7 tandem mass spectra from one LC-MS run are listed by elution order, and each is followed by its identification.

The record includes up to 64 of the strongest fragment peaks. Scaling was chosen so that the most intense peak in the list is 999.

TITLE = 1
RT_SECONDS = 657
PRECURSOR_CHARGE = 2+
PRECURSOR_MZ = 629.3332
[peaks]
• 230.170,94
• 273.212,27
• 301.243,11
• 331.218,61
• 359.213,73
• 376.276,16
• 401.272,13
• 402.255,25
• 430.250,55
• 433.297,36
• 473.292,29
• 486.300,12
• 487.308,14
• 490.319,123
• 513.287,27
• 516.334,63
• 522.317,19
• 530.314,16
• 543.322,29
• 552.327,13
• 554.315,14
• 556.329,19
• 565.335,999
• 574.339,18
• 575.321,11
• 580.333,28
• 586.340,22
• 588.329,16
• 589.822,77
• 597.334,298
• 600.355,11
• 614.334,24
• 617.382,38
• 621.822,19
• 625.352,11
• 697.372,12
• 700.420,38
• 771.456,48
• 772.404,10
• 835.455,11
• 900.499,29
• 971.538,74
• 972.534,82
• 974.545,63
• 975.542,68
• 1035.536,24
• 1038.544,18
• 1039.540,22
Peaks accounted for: y(1) +K[TMT6plex] (376.28) | y(2) +G (433.30) | y(3) +M[Oxidation] (580.33) | b(1) +[TMT6plex]-E (359.21) | b(2) +A (430.25) | y(3)-CH4SO (516.33) | y(4)-CH4SO (617.38) | y(6)-CH4SO (835.46) | b(3)-CH4SO (513.29) | b(4)-CH4SO (614.33) | a(1) (331.22) | a(2) (402.26) | p-CH4SO^2 (597.33) | whole tag (230.17)
Top hit: [TMT6plex]-EAM[Oxidation]TM[Oxidation]GK[TMT6plex], highly likely
Formula: C46[13C]8H94N10[15N]2O17S2
Error: +0.6 ppm
Explained intensity: 30%

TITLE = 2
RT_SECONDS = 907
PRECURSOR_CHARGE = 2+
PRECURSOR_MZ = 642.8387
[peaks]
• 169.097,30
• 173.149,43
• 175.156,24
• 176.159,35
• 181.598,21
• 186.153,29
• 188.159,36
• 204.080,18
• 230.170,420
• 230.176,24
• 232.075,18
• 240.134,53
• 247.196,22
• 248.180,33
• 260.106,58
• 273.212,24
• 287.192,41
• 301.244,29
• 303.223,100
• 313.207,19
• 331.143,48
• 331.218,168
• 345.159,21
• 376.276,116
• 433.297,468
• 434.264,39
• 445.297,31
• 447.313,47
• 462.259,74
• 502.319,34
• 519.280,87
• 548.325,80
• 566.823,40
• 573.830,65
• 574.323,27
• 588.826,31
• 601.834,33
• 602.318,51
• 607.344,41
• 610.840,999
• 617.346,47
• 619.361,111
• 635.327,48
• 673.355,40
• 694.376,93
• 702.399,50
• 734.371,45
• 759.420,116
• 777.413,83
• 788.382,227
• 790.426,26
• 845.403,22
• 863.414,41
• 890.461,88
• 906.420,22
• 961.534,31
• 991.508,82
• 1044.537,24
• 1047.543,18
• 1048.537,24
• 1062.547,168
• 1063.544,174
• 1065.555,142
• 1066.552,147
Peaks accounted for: y(1) +K[TMT6plex] (376.28) | y(2) +G (433.30) | y(3) +D (548.33) | y(4) +A (619.36) | b(1) +[TMT6plex]-T (331.22) | b(2) +M (462.26) | b(3) +G (519.28) | y(5)-CH4SO (702.40) | y(6)-CH4SO (759.42) | y(7)-CH4SO (890.46) | b(4)-CH4SO (602.32) | b(5)-CH4SO (673.36) | b(6)-CH4SO (788.38) | b(7)-CH4SO (845.40) | a(1) (303.22) | a(2) (434.26) | p-CH4SO^2 (610.84) | whole tag (230.17)
Top hit: [TMT6plex]-TMGM[Oxidation]ADGK[TMT6plex], almost certain
Formula: C47[13C]8H95N11[15N]2O17S2
Error: +0.7 ppm
Explained intensity: 60%

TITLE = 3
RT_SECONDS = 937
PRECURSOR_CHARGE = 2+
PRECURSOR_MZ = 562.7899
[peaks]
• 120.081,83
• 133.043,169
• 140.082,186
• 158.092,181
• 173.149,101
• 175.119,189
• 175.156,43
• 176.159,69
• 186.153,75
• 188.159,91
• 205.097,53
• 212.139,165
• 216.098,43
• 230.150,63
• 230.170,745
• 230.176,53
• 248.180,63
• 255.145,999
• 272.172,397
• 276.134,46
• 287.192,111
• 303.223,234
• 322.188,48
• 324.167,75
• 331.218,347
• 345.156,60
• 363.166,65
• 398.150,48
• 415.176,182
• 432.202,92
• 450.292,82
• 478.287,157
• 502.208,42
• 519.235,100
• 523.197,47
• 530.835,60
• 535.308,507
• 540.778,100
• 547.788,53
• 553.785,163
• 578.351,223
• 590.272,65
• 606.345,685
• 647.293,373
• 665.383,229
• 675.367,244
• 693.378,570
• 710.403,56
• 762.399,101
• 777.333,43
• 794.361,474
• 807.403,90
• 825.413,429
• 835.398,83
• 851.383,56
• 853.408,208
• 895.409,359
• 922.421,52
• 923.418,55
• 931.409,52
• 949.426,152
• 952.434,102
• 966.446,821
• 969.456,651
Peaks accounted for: y(1) +R (175.12) | y(2) +P (272.17) | y(3) +C[Carbamidomethyl] (432.20) | y(4) +S (519.24) | y(5) +A (590.27) | y(6) +G (647.29) | y(7) +F (794.36) | b(1) +[TMT6plex]-T (331.22) | b(2) +F (478.29) | b(3) +G (535.31) | b(4) +A (606.35) | b(5) +S (693.38) | b(6) +C[Carbamidomethyl] (853.41) | y(1)-NH3 (158.09) | y(2)-NH3 (255.15) | y(3)-NH3 (415.18) | y(4)-NH3 (502.21) | y(7)-NH3 (777.33) | b(5)-H2O (675.37) | b(6)-H2O (835.40) | a(1) (303.22) | a(2) (450.29) | a(4) (578.35) | a(5) (665.38) | a(6) (825.41) | p-H2O^2 (553.79) | internal FG (205.10) | internal GAS (216.10) | internal FGA (276.13) | internal FGAS (363.17) | F immonium (120.08) | C(cam) immonium (133.04) | whole tag (230.17)
Top hit: [TMT6plex]-TFGASC[Carbamidomethyl]PR, almost certain
Formula: C45[13C]4H78N13[15N]O14S
Error: +0.5 ppm
Explained intensity: 68%

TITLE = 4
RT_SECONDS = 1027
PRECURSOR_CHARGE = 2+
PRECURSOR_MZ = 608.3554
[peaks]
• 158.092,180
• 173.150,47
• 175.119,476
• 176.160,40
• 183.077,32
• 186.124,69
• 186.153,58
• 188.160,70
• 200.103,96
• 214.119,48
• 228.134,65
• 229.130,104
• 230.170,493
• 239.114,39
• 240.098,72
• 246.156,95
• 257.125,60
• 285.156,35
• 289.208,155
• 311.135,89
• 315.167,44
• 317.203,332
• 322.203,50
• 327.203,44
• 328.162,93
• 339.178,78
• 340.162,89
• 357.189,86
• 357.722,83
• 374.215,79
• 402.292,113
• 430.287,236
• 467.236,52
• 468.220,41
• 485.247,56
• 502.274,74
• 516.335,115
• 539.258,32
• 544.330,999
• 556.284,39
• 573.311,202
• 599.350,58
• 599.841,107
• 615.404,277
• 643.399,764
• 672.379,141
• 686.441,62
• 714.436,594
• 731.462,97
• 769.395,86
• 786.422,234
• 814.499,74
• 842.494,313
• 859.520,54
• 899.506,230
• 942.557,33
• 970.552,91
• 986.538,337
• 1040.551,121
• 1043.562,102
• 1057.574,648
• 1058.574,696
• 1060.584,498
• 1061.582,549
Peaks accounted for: y(1) +R (175.12) | y(2) +A (246.16) | y(3) +Q (374.22) | y(4) +Q (502.27) | y(5) +A (573.31) | y(6) +V (672.38) | y(7) +N (786.42) | y(8) +L (899.51) | b(1) +[TMT6plex]-S (317.20) | b(2) +L (430.29) | b(3) +N (544.33) | b(4) +V (643.40) | b(5) +A (714.44) | b(6) +Q (842.49) | b(7) +Q (970.55) | y(1)-NH3 (158.09) | y(2)-NH3 (229.13) | y(3)-NH3 (357.19) | y(4)-NH3 (485.25) | y(5)-NH3 (556.28) | y(7)-NH3 (769.40) | a(1) (289.21) | a(2) (402.29) | a(3) (516.34) | a(4) (615.40) | a(5) (686.44) | a(6) (814.50) | a(7) (942.56) | p-H2O^2 (599.35) | p-NH3^2 (599.84) | internal NV-CO (186.12) | internal AQ (200.10) | internal NV (214.12) | internal LN (228.13) | internal QQ (257.13) | internal NVA (285.16) | internal LNV (327.20) | internal AQQ (328.16) | whole tag (230.17)
Top hit: [TMT6plex]-SLNVAQQAR, almost certain
Formula: C48[13C]4H91N16[15N]O16
Error: +2.3 ppm
Explained intensity: 65%

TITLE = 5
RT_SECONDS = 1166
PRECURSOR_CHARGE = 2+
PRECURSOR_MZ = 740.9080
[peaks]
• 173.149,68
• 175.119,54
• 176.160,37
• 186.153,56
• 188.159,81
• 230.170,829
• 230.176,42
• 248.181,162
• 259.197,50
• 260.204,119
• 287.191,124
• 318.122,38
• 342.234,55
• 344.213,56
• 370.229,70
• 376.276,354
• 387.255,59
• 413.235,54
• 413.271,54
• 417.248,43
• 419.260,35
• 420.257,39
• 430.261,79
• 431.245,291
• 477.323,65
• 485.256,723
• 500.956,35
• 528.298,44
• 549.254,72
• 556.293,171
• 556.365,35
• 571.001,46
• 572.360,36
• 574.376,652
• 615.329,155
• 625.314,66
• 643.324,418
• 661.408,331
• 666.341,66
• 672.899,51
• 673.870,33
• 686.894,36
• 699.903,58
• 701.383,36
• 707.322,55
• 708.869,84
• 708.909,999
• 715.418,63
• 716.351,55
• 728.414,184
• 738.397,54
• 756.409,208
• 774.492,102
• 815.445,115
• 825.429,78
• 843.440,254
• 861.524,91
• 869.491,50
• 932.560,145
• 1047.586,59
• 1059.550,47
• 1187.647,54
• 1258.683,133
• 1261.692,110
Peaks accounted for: y(1) +K[TMT6plex] (376.28) | y(2) +T (477.32) | y(3) +P (574.38) | y(4) +S (661.41) | y(5) +L (774.49) | y(6) +S (861.52) | y(7) +A (932.56) | y(8) +D (1047.59) | b(1) +[TMT6plex]-G (287.19) | b(3) +M[Oxidation]D (549.25) | b(5) +AS (707.32) | y(3)-H2O (556.37) | b(2)-CH4SO (370.23) | b(3)-CH4SO (485.26) | b(4)-CH4SO (556.29) | b(5)-CH4SO (643.32) | b(6)-CH4SO (756.41) | b(7)-CH4SO (843.44) | a(1) (259.20) | p-CH4SO^2 (708.91) | whole tag (230.17)
Top hit: [TMT6plex]-GM[Oxidation]DASLSPTK[TMT6plex], almost certain
Formula: C57[13C]8H111N13[15N]2O21S
Error: +0.4 ppm
Explained intensity: 65%

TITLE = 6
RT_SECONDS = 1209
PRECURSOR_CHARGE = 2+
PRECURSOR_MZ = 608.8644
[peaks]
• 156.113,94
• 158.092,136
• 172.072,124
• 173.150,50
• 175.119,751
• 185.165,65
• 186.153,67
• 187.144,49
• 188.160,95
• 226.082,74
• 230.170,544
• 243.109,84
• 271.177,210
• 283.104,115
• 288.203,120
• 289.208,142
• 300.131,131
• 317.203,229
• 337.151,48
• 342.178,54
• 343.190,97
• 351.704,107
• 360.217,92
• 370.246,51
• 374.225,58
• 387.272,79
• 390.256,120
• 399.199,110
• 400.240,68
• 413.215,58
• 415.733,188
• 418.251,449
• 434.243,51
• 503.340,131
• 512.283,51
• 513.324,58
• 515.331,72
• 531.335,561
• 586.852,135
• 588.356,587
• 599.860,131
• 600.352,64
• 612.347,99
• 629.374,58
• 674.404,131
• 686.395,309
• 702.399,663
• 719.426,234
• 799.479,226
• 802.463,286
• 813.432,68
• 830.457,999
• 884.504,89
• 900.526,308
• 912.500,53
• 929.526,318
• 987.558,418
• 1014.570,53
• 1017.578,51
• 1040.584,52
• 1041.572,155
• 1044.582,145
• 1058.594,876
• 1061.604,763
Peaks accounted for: y(1) +R (175.12) | y(2) +I (288.20) | y(3) +V (387.27) | y(4) +Q (515.33) | y(5) +N (629.37) | y(6) +G (686.40) | y(7) +I (799.48) | y(7)^2 (400.24) | y(8) +T (900.53) | b(1) +[TMT6plex]-S (317.20) | b(2) +T (418.25) | b(3) +I (531.34) | b(4) +G (588.36) | b(5) +N (702.40) | b(6) +Q (830.46) | b(7) +V (929.53) | y(1)-NH3 (158.09) | y(2)-NH3 (271.18) | y(3)-NH3 (370.25) | y(5)-NH3 (612.35) | b(3)-H2O (513.32) | b(6)-NH3 (813.43) | b(7)-NH3 (912.50) | a(1) (289.21) | a(2) (390.26) | a(3) (503.34) | a(5) (674.40) | a(6) (802.46) | p-H2O^2 (599.86) | p-NH3^2 (600.35) | internal GN (172.07) | internal NQ (243.11) | internal GNQ (300.13) | internal NQV (342.18) | internal GNQV (399.20) | internal IGNQ (413.22) | whole tag (230.17)
Top hit: [TMT6plex]-STIGNQVIR, almost certain
Formula: C49[13C]4H94N15[15N]O16
Error: +0.3 ppm
Explained intensity: 67%

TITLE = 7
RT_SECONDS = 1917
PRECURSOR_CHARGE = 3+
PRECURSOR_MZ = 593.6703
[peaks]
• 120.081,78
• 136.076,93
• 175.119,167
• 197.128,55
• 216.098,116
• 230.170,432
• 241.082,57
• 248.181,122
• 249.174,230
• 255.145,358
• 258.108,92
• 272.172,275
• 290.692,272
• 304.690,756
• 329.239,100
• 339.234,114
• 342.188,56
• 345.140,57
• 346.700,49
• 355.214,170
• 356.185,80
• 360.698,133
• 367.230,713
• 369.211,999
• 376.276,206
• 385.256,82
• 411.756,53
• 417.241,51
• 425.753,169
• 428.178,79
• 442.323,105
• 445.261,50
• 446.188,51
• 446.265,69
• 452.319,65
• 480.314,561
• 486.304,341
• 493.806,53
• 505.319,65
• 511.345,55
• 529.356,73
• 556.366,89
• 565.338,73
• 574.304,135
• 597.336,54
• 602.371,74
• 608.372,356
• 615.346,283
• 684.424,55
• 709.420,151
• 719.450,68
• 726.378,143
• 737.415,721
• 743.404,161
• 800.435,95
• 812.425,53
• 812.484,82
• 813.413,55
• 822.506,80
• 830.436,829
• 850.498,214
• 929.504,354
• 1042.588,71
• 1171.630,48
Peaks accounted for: y(1) +R (175.12) | y(2) +P (272.17) | y(3) +L (385.26) | y(4) +T (486.30) | y(5) +E (615.35) | y(6) +Q (743.40) | y(7) +S (830.44) | y(8) +V (929.50) | y(9) +L (1042.59) | y(10) +E (1171.63) | b(1) +[TMT6plex]-H (367.23) | b(2) +L (480.31) | b(3) +Q (608.37) | b(3)^2 (304.69) | b(4) +E (737.42) | b(4)^2 (369.21) | b(5) +L (850.50) | b(5)^2 (425.75) | y(2)-NH3 (255.15) | y(5)-H2O (597.34) | y(6)-NH3 (726.38) | y(7)-H2O (812.43) | y(7)-NH3 (813.41) | b(4)-NH3^2 (360.70) | b(5)-NH3^2 (417.24) | a(1) (339.23) | a(2) (452.32) | a(4) (709.42) | a(5) (822.51) | internal SQ (216.10) | internal QE (258.11) | internal SQE (345.14) | internal SQET (446.19) | whole tag (230.17)
Top hit: [TMT6plex]-HLQELVSQETLPR, almost certain
Formula: C75[13C]4H132N21[15N]O24
Error: +0.1 ppm
Explained intensity: 76%

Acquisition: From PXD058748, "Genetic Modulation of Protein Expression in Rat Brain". The biological material was derived from Rattus norvegicus. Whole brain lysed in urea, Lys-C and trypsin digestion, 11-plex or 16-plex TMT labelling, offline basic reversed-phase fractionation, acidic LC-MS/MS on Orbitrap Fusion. Proteolytic enzyme: trypsin. Mass spectrometer: Orbitrap Fusion. Fragmentation method: HCD.